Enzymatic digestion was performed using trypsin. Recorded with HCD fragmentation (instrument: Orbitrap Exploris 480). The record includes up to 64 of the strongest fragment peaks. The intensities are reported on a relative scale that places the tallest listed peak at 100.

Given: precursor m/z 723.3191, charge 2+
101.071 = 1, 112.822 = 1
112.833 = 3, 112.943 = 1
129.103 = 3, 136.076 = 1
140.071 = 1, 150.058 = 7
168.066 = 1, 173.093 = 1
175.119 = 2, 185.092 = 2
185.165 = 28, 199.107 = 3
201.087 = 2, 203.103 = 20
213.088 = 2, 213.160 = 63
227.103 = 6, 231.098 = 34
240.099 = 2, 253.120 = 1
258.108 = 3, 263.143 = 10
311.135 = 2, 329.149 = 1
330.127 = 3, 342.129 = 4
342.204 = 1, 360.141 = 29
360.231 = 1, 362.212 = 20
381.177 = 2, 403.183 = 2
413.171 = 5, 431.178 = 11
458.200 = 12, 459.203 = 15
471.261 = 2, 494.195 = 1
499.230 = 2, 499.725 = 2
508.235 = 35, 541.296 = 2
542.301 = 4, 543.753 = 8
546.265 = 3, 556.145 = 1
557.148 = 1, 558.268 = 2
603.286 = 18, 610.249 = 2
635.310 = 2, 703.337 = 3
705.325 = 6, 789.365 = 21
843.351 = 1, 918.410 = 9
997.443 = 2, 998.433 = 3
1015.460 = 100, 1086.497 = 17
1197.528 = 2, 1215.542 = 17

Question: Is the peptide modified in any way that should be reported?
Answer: No, none to report.

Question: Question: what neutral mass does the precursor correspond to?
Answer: By the relation M = (m/z − 1.00728) × 2, M is 1444.624 Da.

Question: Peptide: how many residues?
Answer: It has 12 residues.

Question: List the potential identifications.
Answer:
#1 TEEAPEWGNQER (prob. 99%)

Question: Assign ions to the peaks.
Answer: 101.071 is immonium Q, 173.093 is internal EA-CO, 175.119 is y1, 199.107 is internal PE-CO, 201.087 is internal EA, 203.103 is a2, 213.088 is b2-H2O, 227.103 is internal PE, 231.098 is b2, 240.099 is internal QE-H2O, 258.108 is internal QE, 330.127 is internal EEA, 342.129 is b3-H2O, 360.141 is b3, 403.183 is a4, 413.171 is b4-H2O, 431.178 is b4, 499.230 is y8-H2O^2+, 499.725 is y8-NH3^2+, 508.235 is y8^2+, 543.753 is y9^2+, 546.265 is y4, 603.286 is y5, 789.365 is y6, 843.351 is b7, 918.410 is y7, 997.443 is y8-H2O, 998.433 is y8-NH3, 1015.460 is y8, 1086.497 is y9, 1197.528 is y10-H2O, 1215.542 is y10

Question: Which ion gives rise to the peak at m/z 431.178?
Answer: Peak at m/z 431.178, assigned b4: the first 4 residues (TEEA), charge 1+.

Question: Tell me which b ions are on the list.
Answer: b2, b3, b4 and b7.